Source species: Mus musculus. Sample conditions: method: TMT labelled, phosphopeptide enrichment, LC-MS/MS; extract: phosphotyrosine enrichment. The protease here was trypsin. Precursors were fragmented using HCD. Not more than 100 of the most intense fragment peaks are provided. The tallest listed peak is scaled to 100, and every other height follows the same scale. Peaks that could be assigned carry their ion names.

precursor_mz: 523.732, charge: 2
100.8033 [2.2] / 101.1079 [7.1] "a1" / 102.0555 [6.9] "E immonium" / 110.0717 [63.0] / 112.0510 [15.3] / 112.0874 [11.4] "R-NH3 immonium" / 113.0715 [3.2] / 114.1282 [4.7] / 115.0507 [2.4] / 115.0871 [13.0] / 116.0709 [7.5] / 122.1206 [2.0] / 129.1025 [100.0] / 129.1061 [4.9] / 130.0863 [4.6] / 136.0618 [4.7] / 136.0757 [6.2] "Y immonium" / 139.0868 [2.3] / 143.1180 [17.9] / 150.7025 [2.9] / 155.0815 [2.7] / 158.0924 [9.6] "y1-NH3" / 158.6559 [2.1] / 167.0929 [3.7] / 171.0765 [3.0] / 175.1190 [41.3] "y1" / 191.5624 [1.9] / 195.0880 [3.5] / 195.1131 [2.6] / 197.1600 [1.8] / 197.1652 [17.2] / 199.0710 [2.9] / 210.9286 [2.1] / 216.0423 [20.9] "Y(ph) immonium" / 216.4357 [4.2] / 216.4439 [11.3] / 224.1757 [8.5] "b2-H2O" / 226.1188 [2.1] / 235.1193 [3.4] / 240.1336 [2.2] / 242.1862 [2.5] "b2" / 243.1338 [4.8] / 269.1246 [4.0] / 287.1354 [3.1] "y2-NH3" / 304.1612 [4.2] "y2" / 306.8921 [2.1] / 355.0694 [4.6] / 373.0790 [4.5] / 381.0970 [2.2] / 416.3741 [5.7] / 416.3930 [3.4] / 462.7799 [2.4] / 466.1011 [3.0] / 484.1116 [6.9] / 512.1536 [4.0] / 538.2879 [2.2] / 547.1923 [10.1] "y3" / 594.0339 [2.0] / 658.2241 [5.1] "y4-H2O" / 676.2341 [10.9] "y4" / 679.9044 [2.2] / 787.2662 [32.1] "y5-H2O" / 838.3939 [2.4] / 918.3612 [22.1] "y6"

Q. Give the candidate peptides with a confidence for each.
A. KLEEY[Phospho]ER (prob. 99%)

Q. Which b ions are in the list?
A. b2.